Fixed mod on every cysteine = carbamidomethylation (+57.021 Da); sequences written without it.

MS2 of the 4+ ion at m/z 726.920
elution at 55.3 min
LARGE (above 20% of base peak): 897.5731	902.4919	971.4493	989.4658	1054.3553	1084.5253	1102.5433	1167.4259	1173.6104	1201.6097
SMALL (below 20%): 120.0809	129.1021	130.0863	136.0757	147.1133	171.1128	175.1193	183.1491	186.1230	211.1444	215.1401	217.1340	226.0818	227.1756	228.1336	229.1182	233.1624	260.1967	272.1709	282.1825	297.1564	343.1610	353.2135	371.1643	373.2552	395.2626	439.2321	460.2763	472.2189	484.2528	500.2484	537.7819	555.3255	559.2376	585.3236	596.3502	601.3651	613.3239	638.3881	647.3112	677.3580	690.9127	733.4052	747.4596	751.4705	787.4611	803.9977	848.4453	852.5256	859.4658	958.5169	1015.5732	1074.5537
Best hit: ENVFVERDLVPLLAANNIPVKIEAIK [90%]
Elemental formula: C133H222N34O38; Theoretical neutral mass: 2903.6484 Da; Matched intensity: 53%; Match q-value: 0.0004; Order not shown by the fragments: E1-V3, F4-D8, A14-I18, P19-I22, E23-A24
Identified fragments: 120.08 -> immonium F | 129.10 -> y1-H2O | 130.09 -> y1-NH3 | 147.11 -> y1 | 183.15 -> int PL-CO | 211.14 -> int PL | 226.08 -> b2-H2O | 227.18 -> int LL | 228.13 -> int NI | 229.12 -> int VE | 260.20 -> y2 | 343.16 -> b3 | 371.16 -> int AANN | 395.26 -> int PLLA | 439.23 -> int NNIP | 460.28 -> y4 | 472.22 -> b4-H2O | 500.25 -> int VERD | 638.39 -> int PVKIEA | 690.91 -> y13(2+) | 747.46 -> y14(2+) | 804.00 -> y15(2+) | 852.53 -> y16(2+) | 897.57 -> y8 | 971.45 -> b8-H2O | 989.47 -> b8 | 1074.55 -> a9 | 1102.54 -> b9 | 1201.61 -> b10

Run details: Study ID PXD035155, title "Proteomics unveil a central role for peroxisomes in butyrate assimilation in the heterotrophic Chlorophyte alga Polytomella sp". Taxonomy: Polytomella sp. SAG 198.80. Total cell proteins stacked in 12% SDS-PAGE, in-gel trypsin digestion; nanoLC-MS/MS on Ultimate 3000 RSLCnano with C18 column (80 min gradient) and Q Exactive HF; label-free MS1 quantification. Recorded for this sample: strain: SAG 198.80; material: cells; medium: HBP medium with butyrate (1 gC/L); time: exponential growth phase. The digesting enzyme was trypsin. Tandem mass spectra were obtained on Q Exactive HF.